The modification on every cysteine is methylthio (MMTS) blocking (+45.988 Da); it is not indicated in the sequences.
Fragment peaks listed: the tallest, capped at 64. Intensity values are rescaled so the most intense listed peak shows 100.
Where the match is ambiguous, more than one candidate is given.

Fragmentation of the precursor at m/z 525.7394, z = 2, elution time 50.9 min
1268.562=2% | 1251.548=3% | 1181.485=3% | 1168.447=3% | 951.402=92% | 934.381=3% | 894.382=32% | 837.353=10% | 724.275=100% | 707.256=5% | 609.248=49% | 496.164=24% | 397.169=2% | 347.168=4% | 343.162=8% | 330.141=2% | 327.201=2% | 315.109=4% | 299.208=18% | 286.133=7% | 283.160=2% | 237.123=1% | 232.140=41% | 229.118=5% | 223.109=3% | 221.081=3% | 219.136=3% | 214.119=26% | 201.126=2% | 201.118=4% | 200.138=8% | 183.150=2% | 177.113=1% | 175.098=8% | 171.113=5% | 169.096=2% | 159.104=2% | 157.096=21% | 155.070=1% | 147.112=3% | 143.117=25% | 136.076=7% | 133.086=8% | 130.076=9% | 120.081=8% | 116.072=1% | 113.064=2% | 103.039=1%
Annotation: 232.140 [y(2) +GR] | 347.168 [y(3) +D] | 496.164 [y(4) +C] | 609.248 [y(5) +L] | 724.275 [y(6) +D] | 837.353 [y(7) +I] | 894.382 [y(8) +G] | 951.402 [y(9) +G] | 157.096 [b(2) +VG] | 214.119 [b(3) +G] | 327.201 [b(4) +I] | 330.141 [y(3)-NH3] | 707.256 [y(6)-NH3] | 934.381 [y(9)-NH3] | 299.208 [a(4)] | 143.117 [int(GI-CO)] | 171.113 [int(GI)] | 229.118 [int(ID)] | 343.162 [int(GGID)]
Best match: VGGIDLCDGR
Confidence: possible
Also possible: VGGLDLCDGR, possible
Neutral mass: 1049.464 Da

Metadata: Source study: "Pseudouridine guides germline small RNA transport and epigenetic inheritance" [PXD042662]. The sample analysed here came from Arabidopsis thaliana. The study asks whether pseudouridine marks inherited germline small RNAs in Arabidopsis and mouse. This proteomics part immunoprecipitates GFP-tagged NHP2, a cofactor of the pseudouridine synthase DKC1, from Arabidopsis plants and compares it with control immunoprecipitations from wild-type Col-0 plants to find interacting proteins such as Argonautes. Anti-GFP magnetic bead co-IP from GFP-NHP2 or Col-0 tissue; in-solution trypsin digestion (TCEP, MMTS); Evosep One 88 min gradient on C18 column; Orbitrap Exploris 480, positive mode DDA, HCD. Recorded for this sample: extract: anti-GFP immunoprecipitation. Proteins were cut into peptides with trypsin. Data acquired on Orbitrap Exploris 480.